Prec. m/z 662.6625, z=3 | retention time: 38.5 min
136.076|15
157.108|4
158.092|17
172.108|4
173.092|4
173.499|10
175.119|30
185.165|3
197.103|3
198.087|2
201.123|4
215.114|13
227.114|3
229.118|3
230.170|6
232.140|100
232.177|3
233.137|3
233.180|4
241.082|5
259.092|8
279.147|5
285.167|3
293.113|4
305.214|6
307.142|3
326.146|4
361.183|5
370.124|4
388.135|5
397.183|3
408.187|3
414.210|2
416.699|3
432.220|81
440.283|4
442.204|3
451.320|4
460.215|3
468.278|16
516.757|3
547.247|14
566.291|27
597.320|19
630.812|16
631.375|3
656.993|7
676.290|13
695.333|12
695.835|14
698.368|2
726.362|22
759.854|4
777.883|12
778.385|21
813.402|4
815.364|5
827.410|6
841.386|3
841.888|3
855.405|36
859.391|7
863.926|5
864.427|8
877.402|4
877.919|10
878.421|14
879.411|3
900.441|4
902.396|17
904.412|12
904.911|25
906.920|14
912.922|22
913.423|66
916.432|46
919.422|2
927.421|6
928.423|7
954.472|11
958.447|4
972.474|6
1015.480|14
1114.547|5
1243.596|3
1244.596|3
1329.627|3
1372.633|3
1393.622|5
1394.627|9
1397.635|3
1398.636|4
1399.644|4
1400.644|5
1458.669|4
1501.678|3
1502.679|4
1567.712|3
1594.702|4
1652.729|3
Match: [+304.2071]-YEEEVLSREDAEGR, probability 99%
Modifications: a TMTpro tag on the N-terminus
Calculated monoisotopic mass: 1984.9663 Da
From protein: Neurofilament light polypeptide (Nefl, P19527)
Species: Rattus norvegicus
Neutral mass: 1984.966 Da
Interpreted peaks: y(1) = 175.119, y(2) = 232.140, y(3) = 361.183, y(4) = 432.220, y(5) = 547.247, y(6) = 676.290, y(7)++ = 416.699, y(8) = 919.422, y(8)++ = 460.215, y(9)++ = 516.757, y(10)++ = 566.291, y(11)++ = 630.812, y(12)++ = 695.333, y(13)++ = 759.854, b(1) = 468.278, b(2) = 597.320, b(3) = 726.362, b(4) = 855.405, b(5) = 954.472, b(10)++ = 777.883, b(11)++ = 813.402, b(12)++ = 877.919, y(1)-H2O = 157.108, y(1)-NH3 = 158.092, y(2)-NH3 = 215.114, y(4)-H2O = 414.210, y(7)-NH3 = 815.364, y(7)-NH3++ = 408.187, y(8)-NH3 = 902.396, y(9)-NH3 = 1015.480, y(10)-NH3 = 1114.547, y(11)-NH3 = 1243.596, y(12)-NH3 = 1372.633, y(13)-NH3 = 1501.678, a(1) = 440.283, a(3) = 698.368, a(4) = 827.410, precursor-NH3+++ = 656.993, int. LS = 201.123, int. EV = 229.118, int. EE-H2O = 241.082, int. EE = 259.092, int. EEE-H2O = 370.124, int. EEE = 388.135, immonium Y = 136.076, whole tag = 305.214, y(12)++ iso1 = 695.835, b(10)++ iso1 = 778.385, b(12)++ iso1 = 878.421, y(11)-NH3 iso1 = 1244.596, y(13)-NH3 iso1 = 1502.679

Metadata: Sample source (organism): Rattus norvegicus. Experimental condition: material: whole brain. Protease: trypsin. The instrument was Orbitrap Fusion, and the fragmentation method was HCD.